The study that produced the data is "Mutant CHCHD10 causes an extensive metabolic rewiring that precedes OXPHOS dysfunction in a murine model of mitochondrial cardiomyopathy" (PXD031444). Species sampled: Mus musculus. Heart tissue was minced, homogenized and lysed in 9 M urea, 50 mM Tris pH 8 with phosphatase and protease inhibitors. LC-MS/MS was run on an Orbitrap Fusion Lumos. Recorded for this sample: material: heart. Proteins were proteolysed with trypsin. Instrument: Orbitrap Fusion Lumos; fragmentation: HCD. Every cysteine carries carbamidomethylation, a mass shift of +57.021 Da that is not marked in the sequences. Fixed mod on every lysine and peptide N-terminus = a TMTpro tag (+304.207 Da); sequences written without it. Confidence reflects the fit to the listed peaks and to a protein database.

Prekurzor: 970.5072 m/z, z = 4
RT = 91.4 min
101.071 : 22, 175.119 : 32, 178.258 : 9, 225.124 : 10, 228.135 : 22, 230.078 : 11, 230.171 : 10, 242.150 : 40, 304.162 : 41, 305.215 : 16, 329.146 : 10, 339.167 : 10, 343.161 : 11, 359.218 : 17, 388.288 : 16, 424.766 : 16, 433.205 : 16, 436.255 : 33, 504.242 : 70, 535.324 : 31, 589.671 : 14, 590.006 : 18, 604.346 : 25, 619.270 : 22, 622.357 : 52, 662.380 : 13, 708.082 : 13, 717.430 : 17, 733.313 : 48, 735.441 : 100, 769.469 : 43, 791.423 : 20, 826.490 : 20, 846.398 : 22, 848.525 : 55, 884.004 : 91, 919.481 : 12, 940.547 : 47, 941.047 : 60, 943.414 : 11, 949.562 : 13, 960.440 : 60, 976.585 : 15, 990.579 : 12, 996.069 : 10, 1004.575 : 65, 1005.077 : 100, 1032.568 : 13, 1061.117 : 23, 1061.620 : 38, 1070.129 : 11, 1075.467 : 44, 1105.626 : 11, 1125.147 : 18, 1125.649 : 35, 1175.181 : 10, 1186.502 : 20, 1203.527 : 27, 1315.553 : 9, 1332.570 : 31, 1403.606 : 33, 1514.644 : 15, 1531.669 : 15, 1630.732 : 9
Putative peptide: MVSLLQEKNDLQLQVQAEQDNLNDAEER
Estimated confidence: 99%
Modified residues: only the fixed ones
Elemental formula: C151[13C]14H274N42[15N]4O58S
Theoretical neutral mass: 3877.9977 Da
Mass error: +0.5 ppm
Explained intensity: 89%
Bond coverage: 27 of 27
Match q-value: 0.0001
Species: Mus musculus
Matched peaks: 735.441 (b4) | 1005.077 (b12²⁺ M+1) | 884.004 (b10²⁺) | 504.242 (y4) | 1004.575 (b12²⁺) | 960.440 (y8) | 941.047 (b11²⁺ M+1) | 848.525 (b5) | 622.357 (b3) | 733.313 (y6) | 940.547 (b11²⁺) | 1075.467 (y9) | 769.469 (b8²⁺) | 304.162 (y2) | 242.150 (internal-LQ) | 1061.620 (b13²⁺ M+1) | 1125.649 (b14²⁺ M+1) | 1403.606 (y12) | 436.255 (b1) | 175.119 (y1) | 535.324 (b2) | 1332.570 (y11) | 1203.527 (y10) | 604.346 (b3-H2O) | 1061.117 (b13²⁺) | 846.398 (y7) | 101.071 (Imm-Q) | 619.270 (y5) | 228.135 (internal-QV) | 1186.502 (y10-NH3) | 791.423 (internal-EKND) | 826.490 (b9²⁺) | 1125.147 (b14²⁺) | 717.430 (b4-H2O) | 433.205 (y3) | 305.215 (whole tag) | 976.585 (b6) | 1514.644 (y13-NH3) | 1531.669 (y13) | 662.380 (internal-KND) | 343.161 (internal-NDL) | 230.078 (internal-ND) | 1105.626 (b7) | 943.414 (y8-NH3) | 996.069 (b12-NH3²⁺) | 329.146 (internal-QAE) | 1630.732 (y14) | 1315.553 (y11-NH3)